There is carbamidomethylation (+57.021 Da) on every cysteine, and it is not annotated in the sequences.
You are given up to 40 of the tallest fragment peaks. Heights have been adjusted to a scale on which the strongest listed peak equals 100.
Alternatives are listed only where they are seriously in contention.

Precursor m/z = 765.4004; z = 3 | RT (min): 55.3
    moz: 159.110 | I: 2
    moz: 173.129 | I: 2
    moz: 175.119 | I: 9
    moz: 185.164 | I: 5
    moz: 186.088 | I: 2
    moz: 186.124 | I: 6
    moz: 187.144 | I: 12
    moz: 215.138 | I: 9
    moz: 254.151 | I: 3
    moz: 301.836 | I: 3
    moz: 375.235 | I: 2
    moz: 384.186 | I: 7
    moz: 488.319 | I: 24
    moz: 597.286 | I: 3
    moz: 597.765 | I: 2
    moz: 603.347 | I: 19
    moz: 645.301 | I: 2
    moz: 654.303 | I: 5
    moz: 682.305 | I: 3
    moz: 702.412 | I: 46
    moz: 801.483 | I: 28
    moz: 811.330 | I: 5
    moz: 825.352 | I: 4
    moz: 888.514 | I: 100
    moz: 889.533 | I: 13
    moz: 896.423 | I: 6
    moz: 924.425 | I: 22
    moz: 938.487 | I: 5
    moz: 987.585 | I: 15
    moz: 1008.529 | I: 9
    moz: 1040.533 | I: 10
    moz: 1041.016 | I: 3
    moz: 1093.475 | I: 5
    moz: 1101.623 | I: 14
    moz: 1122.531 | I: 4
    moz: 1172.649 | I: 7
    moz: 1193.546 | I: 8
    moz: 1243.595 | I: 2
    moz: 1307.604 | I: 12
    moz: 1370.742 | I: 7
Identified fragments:
ion	m/z
y1	175.119
y3	375.235
y4	488.319
y5	603.347
y6	702.412
y7	801.483
y8	888.514
y9	987.585
y10	1101.623
y11	1172.649
y13	1370.742
y17 2+	938.487
y19 2+	1040.533
b2	215.138
b7	825.352
b8	924.425
b10	1122.531
b11	1193.546
b11 2+	597.286
b12	1307.604
b12 2+	654.303
y19-CH4SO 2+	1008.529
b3-H2O	254.151
b12-H2O 2+	645.301
a2	187.144
internal-AN	186.088
internal-PTAN	384.186
Best hit: LTGM(+15.99)SM(+31.99)RVPTANVSVVDLTVR
Confidence: 0.85
Alternatives: anything else [0.15]
Modified residues: oxidation on M4 and dioxidation on M6 | Calculated monoisotopic mass: 2293.1770 Da | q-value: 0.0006 | Protein match: Glyceraldehyde-3-phosphate dehydrogenase (GPD, Q8WZN0) | Protein positions: 227-247 | Neutral mass: 2293.179 Da

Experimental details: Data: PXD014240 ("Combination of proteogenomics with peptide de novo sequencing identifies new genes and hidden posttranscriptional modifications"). The sample analysed here came from Sordaria macrospora. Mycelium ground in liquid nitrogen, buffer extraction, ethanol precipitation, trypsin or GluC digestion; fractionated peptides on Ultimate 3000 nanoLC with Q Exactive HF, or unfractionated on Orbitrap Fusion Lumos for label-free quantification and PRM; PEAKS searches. Conditions of this sample: strain: R19027 (wild type); genotype: wild type; genome: PRJNA391581; material: mycelium; time: 7 days; medium: BMM liquid medium; method: trypsin digestion, pH 8. Proteins were subjected to digestion with trypsin.